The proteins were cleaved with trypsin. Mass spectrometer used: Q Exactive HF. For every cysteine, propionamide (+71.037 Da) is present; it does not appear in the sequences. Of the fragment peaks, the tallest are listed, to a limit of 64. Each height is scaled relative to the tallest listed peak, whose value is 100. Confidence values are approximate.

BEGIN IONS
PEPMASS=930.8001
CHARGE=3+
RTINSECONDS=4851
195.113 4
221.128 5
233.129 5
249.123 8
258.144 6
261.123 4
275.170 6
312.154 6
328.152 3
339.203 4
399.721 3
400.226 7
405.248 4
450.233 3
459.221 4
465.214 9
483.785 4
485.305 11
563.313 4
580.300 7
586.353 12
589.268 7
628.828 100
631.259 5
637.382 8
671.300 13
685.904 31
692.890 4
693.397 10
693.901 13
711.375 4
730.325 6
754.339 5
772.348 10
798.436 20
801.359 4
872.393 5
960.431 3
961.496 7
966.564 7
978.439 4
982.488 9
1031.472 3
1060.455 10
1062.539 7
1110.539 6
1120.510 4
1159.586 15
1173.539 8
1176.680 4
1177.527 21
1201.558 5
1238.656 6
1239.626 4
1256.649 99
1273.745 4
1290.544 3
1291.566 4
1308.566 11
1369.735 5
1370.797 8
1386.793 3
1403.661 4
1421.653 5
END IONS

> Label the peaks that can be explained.
y11(2+) 628.828
y11 1256.649
b12 1177.527
y7 798.436
y10 1159.586
internal-PPTYPD 671.300
y5 586.353
b13 1308.566
y4 485.305
b2 249.123
y9 1062.539
y8 961.496
y10(2+) 580.300
y2-NH3 258.144
y2 275.170
b14 1421.653
internal-YP-CO 233.129
y12 1369.735
a2 221.128
internal-YP 261.123
b9 978.439
internal-PP 195.113
b11 1120.510
y11-NH3 1239.626
internal-PIQ 339.203
b14-H2O 1403.661
internal-PPTY 459.221
y7(2+) 399.721
b9-H2O 960.431
internal-TPE 328.152
b10-H2O 1031.472

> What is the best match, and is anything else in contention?
FTPETTSDVAAGMLIPPTYPDTPIQK, 0.99

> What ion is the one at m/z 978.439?
At m/z 978.439: b9, corresponding to the first 9 residues (FTPETTSDV), charge 1+.